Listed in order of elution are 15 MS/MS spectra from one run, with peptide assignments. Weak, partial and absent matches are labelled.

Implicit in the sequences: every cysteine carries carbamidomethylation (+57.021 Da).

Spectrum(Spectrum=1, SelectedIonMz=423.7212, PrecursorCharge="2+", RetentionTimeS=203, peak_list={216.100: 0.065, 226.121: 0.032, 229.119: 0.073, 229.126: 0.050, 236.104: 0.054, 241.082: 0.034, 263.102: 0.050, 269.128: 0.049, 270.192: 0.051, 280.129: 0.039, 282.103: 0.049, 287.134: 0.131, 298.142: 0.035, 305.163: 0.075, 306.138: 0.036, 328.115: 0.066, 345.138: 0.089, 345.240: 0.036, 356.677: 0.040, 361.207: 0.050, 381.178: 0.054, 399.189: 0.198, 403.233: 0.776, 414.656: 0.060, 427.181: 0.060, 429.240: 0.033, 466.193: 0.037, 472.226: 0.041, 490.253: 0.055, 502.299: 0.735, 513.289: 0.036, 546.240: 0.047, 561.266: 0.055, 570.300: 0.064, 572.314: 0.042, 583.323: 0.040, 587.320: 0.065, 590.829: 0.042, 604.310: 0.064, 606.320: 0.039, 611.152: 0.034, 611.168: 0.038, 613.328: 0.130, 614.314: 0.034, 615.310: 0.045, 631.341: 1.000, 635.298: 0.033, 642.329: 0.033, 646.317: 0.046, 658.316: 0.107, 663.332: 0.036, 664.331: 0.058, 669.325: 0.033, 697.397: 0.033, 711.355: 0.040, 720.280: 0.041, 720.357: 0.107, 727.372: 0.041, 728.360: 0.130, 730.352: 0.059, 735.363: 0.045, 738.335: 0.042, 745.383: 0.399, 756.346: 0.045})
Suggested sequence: TNEVVER (likely)
Peak assignments: y5 = 631.341, y3 = 403.233, y4 = 502.299, y6 = 745.383, y2-NH3 = 287.134, y5-H2O = 613.328, y6-NH3 = 728.360, b3 = 345.138, EV internal = 229.119, b3-NH3 = 328.115, b2 = 216.100, b4-NH3 = 427.181, y6-H2O = 727.372, y5-NH3 = 614.314

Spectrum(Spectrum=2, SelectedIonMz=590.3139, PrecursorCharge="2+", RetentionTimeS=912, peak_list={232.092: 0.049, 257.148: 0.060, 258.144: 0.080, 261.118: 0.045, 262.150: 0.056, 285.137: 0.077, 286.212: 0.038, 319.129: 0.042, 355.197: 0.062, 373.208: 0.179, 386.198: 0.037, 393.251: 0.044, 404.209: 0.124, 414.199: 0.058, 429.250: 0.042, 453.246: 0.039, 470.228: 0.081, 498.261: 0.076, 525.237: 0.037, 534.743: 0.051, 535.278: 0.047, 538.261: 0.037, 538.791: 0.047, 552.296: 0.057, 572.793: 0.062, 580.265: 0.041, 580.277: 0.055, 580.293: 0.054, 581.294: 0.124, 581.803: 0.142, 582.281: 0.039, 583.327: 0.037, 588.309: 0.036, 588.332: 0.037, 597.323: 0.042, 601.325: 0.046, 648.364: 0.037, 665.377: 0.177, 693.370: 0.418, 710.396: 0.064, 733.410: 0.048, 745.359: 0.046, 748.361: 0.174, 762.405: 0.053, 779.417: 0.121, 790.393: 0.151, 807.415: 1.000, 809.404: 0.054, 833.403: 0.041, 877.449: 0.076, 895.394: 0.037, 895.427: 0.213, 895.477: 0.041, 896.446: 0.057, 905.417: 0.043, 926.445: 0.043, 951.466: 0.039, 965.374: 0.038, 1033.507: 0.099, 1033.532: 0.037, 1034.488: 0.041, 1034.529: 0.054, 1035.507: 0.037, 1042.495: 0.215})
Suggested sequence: RPYYINPEK (likely)
Peak assignments: b6 = 807.415, b5 = 693.370, y3 = 373.208, a5 = 665.377, PYYINP internal = 748.361, b6-NH3 = 790.393, parent-NH3 2+ = 581.803, b6 2+ = 404.209, a6 = 779.417, b8 = 1033.507, y4-NH3 = 470.228, y2-H2O = 258.144, y3-H2O = 355.197, b4 = 580.293, y7 = 926.445

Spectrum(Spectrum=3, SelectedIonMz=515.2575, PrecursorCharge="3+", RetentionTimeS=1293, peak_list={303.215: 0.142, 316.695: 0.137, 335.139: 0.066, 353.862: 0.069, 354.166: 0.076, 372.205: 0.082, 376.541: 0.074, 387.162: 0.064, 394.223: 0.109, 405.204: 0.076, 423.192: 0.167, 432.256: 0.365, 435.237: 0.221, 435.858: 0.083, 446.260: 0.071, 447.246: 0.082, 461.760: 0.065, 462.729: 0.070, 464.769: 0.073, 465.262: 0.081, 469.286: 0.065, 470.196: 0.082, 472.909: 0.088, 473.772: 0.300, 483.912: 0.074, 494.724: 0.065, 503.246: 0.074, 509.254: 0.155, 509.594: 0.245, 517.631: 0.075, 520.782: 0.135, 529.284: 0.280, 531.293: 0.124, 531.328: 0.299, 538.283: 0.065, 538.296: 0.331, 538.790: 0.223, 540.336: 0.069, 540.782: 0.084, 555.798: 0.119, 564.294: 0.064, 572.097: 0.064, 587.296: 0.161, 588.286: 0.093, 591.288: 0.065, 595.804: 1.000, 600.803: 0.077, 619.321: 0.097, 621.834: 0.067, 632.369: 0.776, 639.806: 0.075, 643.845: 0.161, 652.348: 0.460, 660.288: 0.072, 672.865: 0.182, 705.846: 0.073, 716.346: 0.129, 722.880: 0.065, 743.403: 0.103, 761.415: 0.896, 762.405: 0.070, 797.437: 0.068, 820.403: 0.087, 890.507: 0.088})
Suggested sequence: no peptide assigned

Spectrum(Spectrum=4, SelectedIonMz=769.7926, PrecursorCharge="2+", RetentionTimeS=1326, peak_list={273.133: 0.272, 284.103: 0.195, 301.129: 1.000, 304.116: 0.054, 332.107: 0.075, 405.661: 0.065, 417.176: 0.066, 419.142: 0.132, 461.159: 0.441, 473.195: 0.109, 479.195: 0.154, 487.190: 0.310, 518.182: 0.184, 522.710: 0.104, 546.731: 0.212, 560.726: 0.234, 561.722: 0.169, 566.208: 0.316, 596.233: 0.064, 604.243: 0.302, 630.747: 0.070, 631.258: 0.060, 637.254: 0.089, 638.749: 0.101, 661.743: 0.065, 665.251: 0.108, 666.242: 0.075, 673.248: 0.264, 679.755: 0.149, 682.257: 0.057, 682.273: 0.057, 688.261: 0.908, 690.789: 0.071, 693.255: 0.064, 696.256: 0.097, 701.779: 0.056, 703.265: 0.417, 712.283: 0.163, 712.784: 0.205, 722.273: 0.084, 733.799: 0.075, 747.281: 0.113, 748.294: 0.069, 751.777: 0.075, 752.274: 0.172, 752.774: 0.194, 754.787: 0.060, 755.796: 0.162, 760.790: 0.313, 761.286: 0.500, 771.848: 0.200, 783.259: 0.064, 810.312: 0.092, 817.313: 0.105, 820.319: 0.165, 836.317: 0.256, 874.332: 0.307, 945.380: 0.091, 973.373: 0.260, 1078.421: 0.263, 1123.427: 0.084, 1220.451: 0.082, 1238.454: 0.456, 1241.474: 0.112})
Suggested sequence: not identified

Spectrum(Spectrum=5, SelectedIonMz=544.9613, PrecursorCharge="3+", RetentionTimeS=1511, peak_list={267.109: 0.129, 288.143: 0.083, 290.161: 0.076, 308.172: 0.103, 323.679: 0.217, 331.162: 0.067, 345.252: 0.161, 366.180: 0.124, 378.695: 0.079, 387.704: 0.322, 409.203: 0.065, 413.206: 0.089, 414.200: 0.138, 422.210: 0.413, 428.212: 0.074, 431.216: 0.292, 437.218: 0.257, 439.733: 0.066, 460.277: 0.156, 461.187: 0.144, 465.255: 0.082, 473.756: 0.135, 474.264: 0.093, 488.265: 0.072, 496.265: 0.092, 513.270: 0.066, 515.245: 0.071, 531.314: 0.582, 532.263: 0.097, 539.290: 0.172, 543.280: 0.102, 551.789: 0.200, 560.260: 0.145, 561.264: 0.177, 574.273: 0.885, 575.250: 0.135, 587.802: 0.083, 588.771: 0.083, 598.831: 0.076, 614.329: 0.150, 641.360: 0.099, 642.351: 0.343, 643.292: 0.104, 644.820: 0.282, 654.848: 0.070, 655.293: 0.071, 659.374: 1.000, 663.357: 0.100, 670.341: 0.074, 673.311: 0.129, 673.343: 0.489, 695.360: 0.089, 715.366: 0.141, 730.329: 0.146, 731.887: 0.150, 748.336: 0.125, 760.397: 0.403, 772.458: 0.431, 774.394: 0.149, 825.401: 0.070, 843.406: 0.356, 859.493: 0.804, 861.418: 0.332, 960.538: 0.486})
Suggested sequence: no peptide assigned

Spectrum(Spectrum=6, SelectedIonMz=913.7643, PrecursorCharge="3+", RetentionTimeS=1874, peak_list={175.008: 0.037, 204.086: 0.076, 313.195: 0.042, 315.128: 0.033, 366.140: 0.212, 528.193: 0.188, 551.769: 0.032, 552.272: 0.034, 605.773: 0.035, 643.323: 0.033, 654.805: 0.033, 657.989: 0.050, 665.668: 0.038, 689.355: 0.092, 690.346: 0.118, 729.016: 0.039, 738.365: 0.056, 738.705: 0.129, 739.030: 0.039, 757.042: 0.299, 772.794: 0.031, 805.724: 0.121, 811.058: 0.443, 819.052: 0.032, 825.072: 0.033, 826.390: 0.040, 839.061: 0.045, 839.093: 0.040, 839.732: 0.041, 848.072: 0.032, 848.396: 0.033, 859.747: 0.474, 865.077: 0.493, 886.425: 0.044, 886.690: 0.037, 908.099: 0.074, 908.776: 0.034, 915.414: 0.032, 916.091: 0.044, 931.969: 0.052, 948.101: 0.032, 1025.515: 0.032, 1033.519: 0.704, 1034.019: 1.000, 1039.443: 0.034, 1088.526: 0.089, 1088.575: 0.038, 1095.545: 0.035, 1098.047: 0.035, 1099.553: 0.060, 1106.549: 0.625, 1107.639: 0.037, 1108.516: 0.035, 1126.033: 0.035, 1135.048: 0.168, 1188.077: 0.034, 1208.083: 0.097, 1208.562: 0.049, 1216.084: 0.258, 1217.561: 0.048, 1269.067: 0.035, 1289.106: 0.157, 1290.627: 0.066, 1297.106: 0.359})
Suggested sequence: not identified

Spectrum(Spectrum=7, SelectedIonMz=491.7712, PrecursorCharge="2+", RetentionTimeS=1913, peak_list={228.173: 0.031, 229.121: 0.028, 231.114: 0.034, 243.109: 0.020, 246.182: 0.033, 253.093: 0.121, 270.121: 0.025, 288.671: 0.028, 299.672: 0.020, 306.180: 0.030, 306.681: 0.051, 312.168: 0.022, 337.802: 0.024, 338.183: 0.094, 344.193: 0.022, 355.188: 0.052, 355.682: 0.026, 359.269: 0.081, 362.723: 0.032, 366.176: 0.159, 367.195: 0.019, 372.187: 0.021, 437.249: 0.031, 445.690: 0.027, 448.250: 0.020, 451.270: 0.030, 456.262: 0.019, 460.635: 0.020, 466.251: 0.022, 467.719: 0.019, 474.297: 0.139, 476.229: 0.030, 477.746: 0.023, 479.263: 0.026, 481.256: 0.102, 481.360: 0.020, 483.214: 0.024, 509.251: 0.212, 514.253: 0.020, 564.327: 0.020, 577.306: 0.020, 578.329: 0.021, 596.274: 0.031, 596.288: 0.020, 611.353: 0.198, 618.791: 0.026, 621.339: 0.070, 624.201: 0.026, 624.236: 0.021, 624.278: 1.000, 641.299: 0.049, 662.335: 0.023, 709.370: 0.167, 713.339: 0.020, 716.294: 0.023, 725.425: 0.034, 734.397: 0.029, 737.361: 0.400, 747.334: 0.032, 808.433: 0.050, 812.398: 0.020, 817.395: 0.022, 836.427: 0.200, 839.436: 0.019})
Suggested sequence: no reliable match

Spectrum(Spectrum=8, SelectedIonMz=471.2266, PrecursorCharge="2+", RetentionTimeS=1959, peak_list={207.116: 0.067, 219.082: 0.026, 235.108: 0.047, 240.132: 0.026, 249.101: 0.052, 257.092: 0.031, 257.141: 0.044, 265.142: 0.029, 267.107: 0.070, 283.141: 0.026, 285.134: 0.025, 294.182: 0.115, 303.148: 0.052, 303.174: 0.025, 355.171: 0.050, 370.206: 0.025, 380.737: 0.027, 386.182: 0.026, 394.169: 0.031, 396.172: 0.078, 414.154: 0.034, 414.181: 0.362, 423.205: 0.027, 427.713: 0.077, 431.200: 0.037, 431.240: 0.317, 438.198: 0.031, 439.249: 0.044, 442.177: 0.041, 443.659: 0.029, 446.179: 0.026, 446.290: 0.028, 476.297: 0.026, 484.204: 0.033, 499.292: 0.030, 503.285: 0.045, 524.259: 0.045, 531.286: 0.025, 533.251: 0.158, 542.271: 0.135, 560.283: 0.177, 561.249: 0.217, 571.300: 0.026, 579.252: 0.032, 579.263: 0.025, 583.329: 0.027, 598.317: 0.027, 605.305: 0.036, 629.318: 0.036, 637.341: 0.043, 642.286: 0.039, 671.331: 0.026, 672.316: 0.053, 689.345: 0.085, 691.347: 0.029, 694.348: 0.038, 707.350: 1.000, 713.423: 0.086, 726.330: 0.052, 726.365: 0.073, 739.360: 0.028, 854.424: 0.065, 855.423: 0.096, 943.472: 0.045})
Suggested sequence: SFFEHFK (very likely)
Peak assignments: y5 = 707.350, y3 = 431.240, FFEH internal = 561.249, y4 = 560.283, y4-H2O = 542.271, y2 = 294.182, y5-H2O = 689.345, y6 2+ = 427.713, EH internal = 267.107, y6 = 854.424, b2 = 235.108, HF-CO internal = 257.141, HF internal = 285.134

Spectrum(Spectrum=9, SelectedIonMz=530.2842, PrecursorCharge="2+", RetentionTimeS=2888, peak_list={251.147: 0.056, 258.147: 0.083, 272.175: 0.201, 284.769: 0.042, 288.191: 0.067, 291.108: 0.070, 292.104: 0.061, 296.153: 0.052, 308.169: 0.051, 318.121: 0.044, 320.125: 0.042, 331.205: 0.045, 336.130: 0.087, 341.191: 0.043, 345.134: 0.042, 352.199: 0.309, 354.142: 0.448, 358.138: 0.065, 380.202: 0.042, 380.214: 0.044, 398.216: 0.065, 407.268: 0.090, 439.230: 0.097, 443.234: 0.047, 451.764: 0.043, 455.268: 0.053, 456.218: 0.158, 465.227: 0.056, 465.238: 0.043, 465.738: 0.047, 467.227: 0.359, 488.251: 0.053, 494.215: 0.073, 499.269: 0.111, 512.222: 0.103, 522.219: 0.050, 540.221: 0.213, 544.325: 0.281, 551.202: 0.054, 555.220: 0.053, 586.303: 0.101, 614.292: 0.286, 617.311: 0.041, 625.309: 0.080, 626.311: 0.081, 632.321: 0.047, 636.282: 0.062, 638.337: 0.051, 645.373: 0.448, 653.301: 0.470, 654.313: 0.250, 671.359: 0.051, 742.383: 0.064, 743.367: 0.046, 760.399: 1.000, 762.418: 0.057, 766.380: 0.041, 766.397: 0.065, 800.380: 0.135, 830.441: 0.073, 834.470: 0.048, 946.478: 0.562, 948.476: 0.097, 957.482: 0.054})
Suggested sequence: IWDTHLFK (near certain)
Peak assignments: y6 = 760.399, y7 = 946.478, b5 = 653.301, DTH internal = 354.142, y5 = 645.373, DTHL internal = 467.227, THL internal = 352.199, y4 = 544.325, WDTH internal = 540.221, a2 = 272.175, THLF internal = 499.269, y3 = 407.268, DTH-H2O internal = 336.130, a5 = 625.309, HLF internal = 398.216, y6-H2O = 742.383, y7-NH3 2+ = 465.227, y6-NH3 = 743.367

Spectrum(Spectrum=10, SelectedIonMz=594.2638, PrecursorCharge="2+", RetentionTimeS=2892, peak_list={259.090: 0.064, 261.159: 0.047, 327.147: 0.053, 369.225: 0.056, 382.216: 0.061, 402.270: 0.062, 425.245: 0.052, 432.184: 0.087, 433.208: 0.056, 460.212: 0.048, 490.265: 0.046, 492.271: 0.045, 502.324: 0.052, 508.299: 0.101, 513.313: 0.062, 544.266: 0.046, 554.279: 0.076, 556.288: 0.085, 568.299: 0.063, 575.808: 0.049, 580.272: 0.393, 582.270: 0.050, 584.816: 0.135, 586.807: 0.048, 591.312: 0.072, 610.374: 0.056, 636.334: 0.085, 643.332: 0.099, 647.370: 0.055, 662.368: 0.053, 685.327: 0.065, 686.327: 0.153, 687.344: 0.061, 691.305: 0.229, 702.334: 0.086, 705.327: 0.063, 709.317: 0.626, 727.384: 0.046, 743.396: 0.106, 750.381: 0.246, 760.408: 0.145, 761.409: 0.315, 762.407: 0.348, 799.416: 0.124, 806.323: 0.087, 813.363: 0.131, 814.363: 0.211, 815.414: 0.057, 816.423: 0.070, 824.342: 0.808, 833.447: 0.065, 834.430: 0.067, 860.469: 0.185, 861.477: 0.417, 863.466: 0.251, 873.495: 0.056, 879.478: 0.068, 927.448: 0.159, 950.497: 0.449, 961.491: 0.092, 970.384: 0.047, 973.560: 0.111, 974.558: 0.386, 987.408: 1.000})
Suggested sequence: SLYDEFEER (very likely)
Peak assignments: y7 = 987.408, y6 = 824.342, y5 = 709.317, y4 = 580.272, y5-H2O = 691.305, y6-H2O = 806.323, y3 = 433.208, y7-NH3 = 970.384
Likely also present: LVIVTEEAIAK (2+), giving y4 = 402.270, y7 = 761.409, y8 = 860.469, y9 = 973.560

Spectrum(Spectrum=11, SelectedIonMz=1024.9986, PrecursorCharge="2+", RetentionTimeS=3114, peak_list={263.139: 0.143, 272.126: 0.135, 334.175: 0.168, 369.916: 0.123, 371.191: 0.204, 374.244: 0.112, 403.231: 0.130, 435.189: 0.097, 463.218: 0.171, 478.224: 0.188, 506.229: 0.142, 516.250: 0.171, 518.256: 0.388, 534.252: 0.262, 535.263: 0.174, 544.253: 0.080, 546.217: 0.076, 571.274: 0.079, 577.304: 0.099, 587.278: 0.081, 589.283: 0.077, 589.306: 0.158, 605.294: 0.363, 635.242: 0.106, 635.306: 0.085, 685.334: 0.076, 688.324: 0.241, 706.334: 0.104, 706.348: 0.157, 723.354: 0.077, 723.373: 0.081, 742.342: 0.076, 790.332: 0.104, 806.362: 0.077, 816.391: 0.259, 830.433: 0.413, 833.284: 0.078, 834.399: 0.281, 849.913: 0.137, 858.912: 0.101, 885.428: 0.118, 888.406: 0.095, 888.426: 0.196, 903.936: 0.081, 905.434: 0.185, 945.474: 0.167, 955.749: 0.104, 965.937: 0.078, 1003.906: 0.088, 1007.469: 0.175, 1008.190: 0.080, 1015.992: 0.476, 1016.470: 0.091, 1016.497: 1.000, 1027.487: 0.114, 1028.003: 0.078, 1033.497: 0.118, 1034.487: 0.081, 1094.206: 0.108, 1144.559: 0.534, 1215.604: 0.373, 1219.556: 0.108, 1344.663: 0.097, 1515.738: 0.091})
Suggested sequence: VYAEAATQEQADQLADAVR (likely)
Peak assignments: parent-NH3 2+ = 1016.497, parent-H2O 2+ = 1015.992, y11 = 1215.604, b6 = 605.294, b8 = 834.399, b5 = 534.252, b8-H2O = 816.391, b7-H2O = 688.324, LADA internal = 371.191, y10-NH3 2+ = 535.263, b5-H2O = 516.250, b4 = 463.218, b3 = 334.175, b2 = 263.139, y16-NH3 2+ = 849.913, AEA internal = 272.126, y17-NH3 2+ = 885.428, b7 = 706.334, YAEA internal = 435.189, y14 = 1515.738, b6-H2O = 587.278

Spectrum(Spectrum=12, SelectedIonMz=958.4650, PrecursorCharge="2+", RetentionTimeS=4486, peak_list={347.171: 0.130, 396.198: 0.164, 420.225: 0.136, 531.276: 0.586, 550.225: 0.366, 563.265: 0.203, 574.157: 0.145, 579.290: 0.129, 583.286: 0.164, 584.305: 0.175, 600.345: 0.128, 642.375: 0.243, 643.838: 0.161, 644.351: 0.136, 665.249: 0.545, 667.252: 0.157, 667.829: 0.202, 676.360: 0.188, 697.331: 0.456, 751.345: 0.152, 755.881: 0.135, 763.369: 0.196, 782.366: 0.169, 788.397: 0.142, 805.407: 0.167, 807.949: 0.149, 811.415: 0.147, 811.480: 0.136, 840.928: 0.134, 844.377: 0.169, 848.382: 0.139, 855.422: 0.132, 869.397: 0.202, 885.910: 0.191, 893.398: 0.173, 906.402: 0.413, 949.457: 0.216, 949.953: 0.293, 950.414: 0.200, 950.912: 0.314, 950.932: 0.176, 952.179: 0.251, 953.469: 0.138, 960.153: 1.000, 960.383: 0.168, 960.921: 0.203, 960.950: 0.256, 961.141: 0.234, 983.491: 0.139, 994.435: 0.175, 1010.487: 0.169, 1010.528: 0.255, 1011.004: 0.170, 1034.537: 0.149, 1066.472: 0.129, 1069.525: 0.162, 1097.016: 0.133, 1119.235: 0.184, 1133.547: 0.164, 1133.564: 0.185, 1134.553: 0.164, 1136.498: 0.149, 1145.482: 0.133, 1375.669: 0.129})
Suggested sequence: none found

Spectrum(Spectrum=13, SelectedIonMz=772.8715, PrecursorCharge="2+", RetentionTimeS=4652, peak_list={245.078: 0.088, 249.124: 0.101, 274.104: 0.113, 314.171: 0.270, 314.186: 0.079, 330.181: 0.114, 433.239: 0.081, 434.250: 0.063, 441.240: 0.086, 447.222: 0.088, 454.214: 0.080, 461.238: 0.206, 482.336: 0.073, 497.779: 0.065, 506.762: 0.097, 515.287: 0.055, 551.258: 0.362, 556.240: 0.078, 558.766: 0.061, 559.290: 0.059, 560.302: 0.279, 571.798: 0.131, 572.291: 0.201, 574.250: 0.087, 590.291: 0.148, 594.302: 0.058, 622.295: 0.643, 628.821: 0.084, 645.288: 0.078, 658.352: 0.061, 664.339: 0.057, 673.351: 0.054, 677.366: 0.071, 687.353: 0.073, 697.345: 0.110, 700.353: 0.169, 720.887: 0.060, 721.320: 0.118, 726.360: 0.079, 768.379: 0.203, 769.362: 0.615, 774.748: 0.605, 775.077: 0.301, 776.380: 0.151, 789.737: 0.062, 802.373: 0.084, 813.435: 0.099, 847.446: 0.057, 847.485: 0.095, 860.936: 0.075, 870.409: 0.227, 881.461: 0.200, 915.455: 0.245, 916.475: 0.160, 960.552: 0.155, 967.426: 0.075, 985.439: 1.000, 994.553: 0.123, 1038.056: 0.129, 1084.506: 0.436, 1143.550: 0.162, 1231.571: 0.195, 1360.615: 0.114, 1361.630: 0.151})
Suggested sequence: ELAFVNEKCFCK (long shot)
Peak assignments: y7 = 985.439, y8 = 1084.506, b5 = 560.302, b3 = 314.171, b4 = 461.238, y9 = 1231.571, y3 = 454.214, y7-H2O = 967.426

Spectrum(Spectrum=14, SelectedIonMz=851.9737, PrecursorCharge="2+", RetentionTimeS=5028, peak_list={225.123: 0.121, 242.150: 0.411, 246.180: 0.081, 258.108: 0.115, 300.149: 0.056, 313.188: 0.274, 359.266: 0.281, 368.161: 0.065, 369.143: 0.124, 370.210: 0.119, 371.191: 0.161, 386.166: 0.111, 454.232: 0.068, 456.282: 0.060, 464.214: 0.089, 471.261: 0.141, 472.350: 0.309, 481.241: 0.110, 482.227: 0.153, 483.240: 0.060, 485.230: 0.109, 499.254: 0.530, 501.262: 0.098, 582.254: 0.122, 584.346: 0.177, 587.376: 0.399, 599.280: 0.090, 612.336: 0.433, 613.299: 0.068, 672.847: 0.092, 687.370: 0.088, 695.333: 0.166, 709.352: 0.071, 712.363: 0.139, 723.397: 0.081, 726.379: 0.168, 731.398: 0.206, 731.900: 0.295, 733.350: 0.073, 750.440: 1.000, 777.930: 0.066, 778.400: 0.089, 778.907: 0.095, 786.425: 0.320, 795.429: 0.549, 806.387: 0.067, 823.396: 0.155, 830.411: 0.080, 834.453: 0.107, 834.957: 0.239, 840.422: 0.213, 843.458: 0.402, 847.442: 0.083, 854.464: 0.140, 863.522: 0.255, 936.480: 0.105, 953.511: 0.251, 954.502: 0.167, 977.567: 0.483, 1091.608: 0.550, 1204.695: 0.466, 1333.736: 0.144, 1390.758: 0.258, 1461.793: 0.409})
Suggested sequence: unidentified

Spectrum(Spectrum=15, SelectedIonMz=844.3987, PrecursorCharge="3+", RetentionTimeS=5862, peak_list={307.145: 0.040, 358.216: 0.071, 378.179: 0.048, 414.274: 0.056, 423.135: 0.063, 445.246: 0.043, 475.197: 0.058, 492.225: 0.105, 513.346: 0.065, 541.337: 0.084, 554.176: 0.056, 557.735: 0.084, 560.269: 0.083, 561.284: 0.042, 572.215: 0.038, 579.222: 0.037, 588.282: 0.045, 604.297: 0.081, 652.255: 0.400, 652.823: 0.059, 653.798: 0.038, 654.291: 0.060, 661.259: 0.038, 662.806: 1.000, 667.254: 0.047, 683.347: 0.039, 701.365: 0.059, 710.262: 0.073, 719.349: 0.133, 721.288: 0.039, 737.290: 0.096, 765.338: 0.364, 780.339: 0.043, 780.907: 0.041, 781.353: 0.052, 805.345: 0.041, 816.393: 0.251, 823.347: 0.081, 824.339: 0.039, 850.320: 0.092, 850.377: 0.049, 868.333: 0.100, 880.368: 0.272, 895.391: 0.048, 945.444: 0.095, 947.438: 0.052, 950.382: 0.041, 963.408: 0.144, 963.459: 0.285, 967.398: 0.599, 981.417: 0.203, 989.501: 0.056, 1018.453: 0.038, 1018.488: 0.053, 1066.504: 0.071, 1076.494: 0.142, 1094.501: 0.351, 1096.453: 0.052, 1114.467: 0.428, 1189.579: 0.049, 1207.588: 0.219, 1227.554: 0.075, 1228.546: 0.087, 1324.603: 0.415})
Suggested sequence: none found

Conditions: This one is from Adineta vaga. Conditions of this sample: material: whole animal soluble protein extract. For digestion, trypsin was used. Mass spectrometer: timsTOF Pro.